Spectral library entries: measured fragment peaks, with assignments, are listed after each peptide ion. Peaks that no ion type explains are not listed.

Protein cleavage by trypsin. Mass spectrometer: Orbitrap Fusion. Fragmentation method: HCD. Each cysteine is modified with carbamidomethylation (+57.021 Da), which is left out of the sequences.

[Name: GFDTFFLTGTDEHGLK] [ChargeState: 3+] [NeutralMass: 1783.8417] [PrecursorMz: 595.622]
m/z (Th)	RA	ion
177.102	999	a2
957.460	390	y9
856.413	260	y8
346.139	229	internal FDT-H2O
1070.543	185	y10
205.097	164	b2
233.164	155	internal FL-CO
267.149	124	internal FF-CO
221.128	111	internal TF-CO
295.143	101	internal FF
1217.612	89	y11
249.123	84	internal TF
454.276	82	y4
364.150	76	internal FDT
320.124	75	b3
147.112	67	y1
396.191	66	internal TFF
583.319	58	y5
317.218	57	y3
261.159	57	internal FL
217.081	54	internal DT
511.217	53	internal FDTF
698.346	49	y6
939.449	45	y9-H2O
799.392	44	y7
187.144	43	internal LT-CO
263.102	41	internal FD
421.171	38	b4
215.139	37	internal LT
189.086	36	internal DT-CO
535.777	34	y10++
609.309	31	y11++
479.234	31	y9++
END
Estimated confidence: 0.99

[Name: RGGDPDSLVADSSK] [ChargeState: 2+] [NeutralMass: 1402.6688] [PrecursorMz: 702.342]
m/z (Th)	RA	ion
386.178	999	b4
147.112	477	y1
129.102	470	y1-H2O
321.176	441	y3
234.144	406	y2
1018.503	279	y10
507.240	276	y5
798.373	249	b8
130.086	232	y1-NH3
897.441	184	b9
1083.503	172	b11
436.203	162	y4
598.257	157	b6
201.123	125	internal SL
216.134	93	y2-H2O
369.151	92	b4-NH3
806.424	85	y8
869.445	84	a9
968.476	81	b10
606.308	80	y6
693.831	68	prec-NH3++
1170.545	68	b12
390.686	60	b8-H2O++
693.333	59	prec-H2O++
END
Estimated confidence: 0.99

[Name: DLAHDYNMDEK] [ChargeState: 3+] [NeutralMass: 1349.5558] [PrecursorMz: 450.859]
m/z (Th)	RA	ion
201.123	999	a2
136.076	506	immonium Y
129.102	458	y1-H2O
258.145	395	y2-H2O
147.113	374	y1
276.155	318	y2
130.086	227	y1-NH3
522.222	114	y4
324.130	113	internal AHD
914.353	109	y7
229.118	94	b2
552.241	90	b5
526.211	51	y8++
END
Estimated confidence: 0.99